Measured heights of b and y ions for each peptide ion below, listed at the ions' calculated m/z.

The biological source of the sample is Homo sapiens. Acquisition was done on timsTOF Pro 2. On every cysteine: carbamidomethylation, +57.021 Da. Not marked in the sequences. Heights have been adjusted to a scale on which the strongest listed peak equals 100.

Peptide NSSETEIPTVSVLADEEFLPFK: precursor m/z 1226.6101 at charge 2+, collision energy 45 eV
391.234, 55% y3
761.331, 100% b7
909.472, 32% y7
1024.499, 59% y8
1058.500, 58% b10
1394.720, 73% y12
1691.889, 19% y15

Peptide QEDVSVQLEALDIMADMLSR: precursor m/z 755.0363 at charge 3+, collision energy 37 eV
375.235, 51% y3
472.204, 46% b4
506.276, 22% y4
559.236, 38% b5
621.302, 38% y5
658.304, 39% b6
692.340, 38% y6
786.363, 36% b7
823.380, 100% y7
899.447, 32% b8
936.464, 35% y8
1028.490, 24% b9
1051.491, 20% y9
1099.527, 33% b10
1164.575, 31% y10
1212.611, 25% b11
1235.612, 43% y11
1364.655, 32% y12

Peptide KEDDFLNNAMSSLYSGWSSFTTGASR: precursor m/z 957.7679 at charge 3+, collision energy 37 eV
333.188, 37% y3
390.210, 46% y4
488.199, 36% b4
491.257, 51% y5
524.241, 100% b9²⁺
589.761, 64% b10²⁺
592.305, 89% y6
622.289, 64% y12²⁺
733.335, 82% b13²⁺
739.373, 33% y7
748.351, 56% b6
803.878, 43% y15²⁺
826.405, 45% y8
847.394, 45% y16²⁺
858.383, 36% b15²⁺
862.394, 34% b7
886.893, 80% b16²⁺
913.437, 16% y9
979.933, 45% b17²⁺
1005.455, 53% y19²⁺
1023.449, 89% b18²⁺
1047.474, 8% b9
1099.517, 19% y10
1156.538, 34% y11
1178.515, 50% b10
1192.552, 16% y22²⁺
1243.570, 36% y12
1352.579, 8% b12
1406.634, 8% y13
1465.663, 24% b13

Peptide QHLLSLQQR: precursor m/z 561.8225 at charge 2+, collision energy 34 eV
266.125, 58% b2
379.209, 33% b3
431.236, 80% y3
544.320, 42% y4
631.352, 89% y5
692.409, 32% b6
744.436, 100% y6
857.520, 91% y7
994.579, 30% y8

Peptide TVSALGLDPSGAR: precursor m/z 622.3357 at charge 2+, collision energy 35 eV
390.210, 52% y4
487.262, 43% y5
529.298, 54% b6
602.289, 58% y6
715.373, 43% y7
772.395, 55% y8
885.479, 100% y9
956.516, 9% y10
998.515, 45% b11
1043.548, 47% y11

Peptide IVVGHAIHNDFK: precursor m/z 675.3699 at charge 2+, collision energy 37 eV
294.181, 100% y2
409.208, 80% y3
523.251, 73% y4
577.346, 48% b6
660.310, 59% y5
773.394, 80% y6
844.431, 51% y7
981.490, 26% y8
1038.512, 85% y9
1056.558, 32% b10
1137.580, 14% y10

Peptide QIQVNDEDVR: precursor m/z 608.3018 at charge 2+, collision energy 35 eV
274.187, 91% y2
370.208, 68% b3
389.214, 49% y3
518.257, 45% y4
633.284, 62% y5
747.327, 100% y6
846.395, 56% y7
974.454, 37% y8

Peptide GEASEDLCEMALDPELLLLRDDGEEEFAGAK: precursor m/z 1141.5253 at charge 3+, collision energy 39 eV
589.210, 29% b6
702.294, 100% b7
1001.510, 61% y18²⁺
1115.566, 60% y20²⁺
1122.408, 13% b10
1128.548, 90% b20²⁺
1151.084, 70% y21²⁺
1193.445, 42% b11
1216.604, 86% y22²⁺
1272.086, 73% b23²⁺
1281.126, 95% y23²⁺
1306.529, 35% b12
1361.141, 26% y24²⁺
1421.556, 29% b13
1583.234, 71% y28²⁺

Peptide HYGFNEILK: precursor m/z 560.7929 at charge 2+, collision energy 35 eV
260.197, 63% y2
301.130, 82% b2
358.151, 50% b3
505.219, 40% b4
616.366, 43% y5
619.262, 31% b5
748.305, 100% b6
763.435, 34% y6
820.456, 40% y7
861.389, 31% b7
983.520, 52% y8

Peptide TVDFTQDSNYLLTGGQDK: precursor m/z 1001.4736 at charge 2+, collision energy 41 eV
262.140, 8% y2
316.150, 30% b3
390.198, 18% y3
447.220, 26% y4
463.219, 28% b4
504.241, 84% y5
564.266, 19% b5
605.289, 100% y6
692.325, 12% b6
718.373, 52% y7
807.352, 31% b7
831.457, 25% y8
894.384, 19% b8
994.520, 27% y9
1008.427, 9% b9
1108.563, 22% y10
1171.490, 6% b10
1195.595, 12% y11
1284.574, 13% b11
1310.622, 12% y12
1397.658, 8% b12
1438.681, 26% y13
1498.706, 4% b13
1539.729, 7% y14
1686.797, 5% y15

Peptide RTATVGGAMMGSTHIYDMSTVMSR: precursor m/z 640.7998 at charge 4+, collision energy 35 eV
262.151, 32% y2
393.191, 5% y3
423.219, 56% b9²⁺
430.241, 39% b4
492.260, 26% y4
529.309, 25% b5
586.331, 24% b6
593.308, 14% y5
643.352, 14% b7
670.310, 30% y11²⁺
679.819, 35% b14²⁺
680.340, 41% y6
714.389, 75% b8
720.834, 58% y12²⁺
736.361, 42% b15²⁺
764.350, 39% y13²⁺
811.380, 19% y7
845.430, 51% b9
858.381, 100% y15²⁺
875.406, 57% b17²⁺
923.901, 27% y16²⁺
926.407, 32% y8
1089.470, 47% y9
1202.554, 19% y10
1339.613, 38% y11